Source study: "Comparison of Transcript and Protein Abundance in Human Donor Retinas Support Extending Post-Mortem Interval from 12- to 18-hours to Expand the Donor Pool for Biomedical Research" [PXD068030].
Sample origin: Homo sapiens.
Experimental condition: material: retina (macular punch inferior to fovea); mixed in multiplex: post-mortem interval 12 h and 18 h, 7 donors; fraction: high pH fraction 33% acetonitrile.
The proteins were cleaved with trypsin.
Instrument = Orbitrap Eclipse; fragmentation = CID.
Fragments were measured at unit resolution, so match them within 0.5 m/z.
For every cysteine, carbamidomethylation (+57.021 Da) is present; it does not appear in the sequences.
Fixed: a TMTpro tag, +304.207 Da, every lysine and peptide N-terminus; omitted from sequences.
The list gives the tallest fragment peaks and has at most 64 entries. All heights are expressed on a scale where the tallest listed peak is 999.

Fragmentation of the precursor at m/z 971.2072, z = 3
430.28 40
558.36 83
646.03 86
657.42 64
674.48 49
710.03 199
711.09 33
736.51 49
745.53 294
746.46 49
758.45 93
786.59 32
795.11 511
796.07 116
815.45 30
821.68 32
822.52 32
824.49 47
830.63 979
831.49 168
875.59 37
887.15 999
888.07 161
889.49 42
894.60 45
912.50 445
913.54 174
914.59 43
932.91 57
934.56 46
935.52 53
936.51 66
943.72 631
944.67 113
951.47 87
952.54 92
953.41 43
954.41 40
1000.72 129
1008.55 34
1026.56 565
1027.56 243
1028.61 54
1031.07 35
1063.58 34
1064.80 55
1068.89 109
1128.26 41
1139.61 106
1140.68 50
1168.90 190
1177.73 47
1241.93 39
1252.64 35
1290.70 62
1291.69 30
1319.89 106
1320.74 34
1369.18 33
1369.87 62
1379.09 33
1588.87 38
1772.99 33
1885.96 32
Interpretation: GMGSGQLQNLGAAVAILGGPGTVQGVVR
How sure: almost certain, 99%
Calculated monoisotopic mass: 2910.6034 Da
Mass error: -1.2 ppm
Backbone bonds with an ion: 17 of 27
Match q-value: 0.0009
Measured neutral mass: 2910.600 Da
Order taken from the database: G1-L7, N9-L10, G11-A12, G25-V26
Labelled peaks:
430.28: y(4)+
558.36: y(5)+
646.03: b(10)++
657.42: y(6)+
710.03: b(12)++
745.53: b(13)++
758.45: y(7)+
795.11: b(14)++
815.45: y(8)+
830.63: b(15)++
887.15: b(16)++
894.60: y(9)-H2O+
912.50: y(9)+
913.54: y(9)+ M+1
934.56: b(17)-H2O++
935.52: b(7)+
943.72: b(17)++
951.47: y(10)-H2O+
952.54: y(10)-NH3+
953.41: y(10)-NH3+ M+1
1000.72: b(19)++
1008.55: y(11)-H2O+
1026.56: y(11)+
1027.56: y(11)+ M+1
1063.58: b(8)+
1068.89: b(21)-H2O++
1128.26: b(22)++
1139.61: y(12)+
1140.68: y(12)+ M+1
1168.90: b(23)-H2O++
1252.64: y(13)+
1290.70: b(10)+
1291.69: b(10)+ M+1
1319.89: b(26)++
1369.18: b(27)++
1588.87: b(14)+
1772.99: b(16)+
1885.96: b(17)+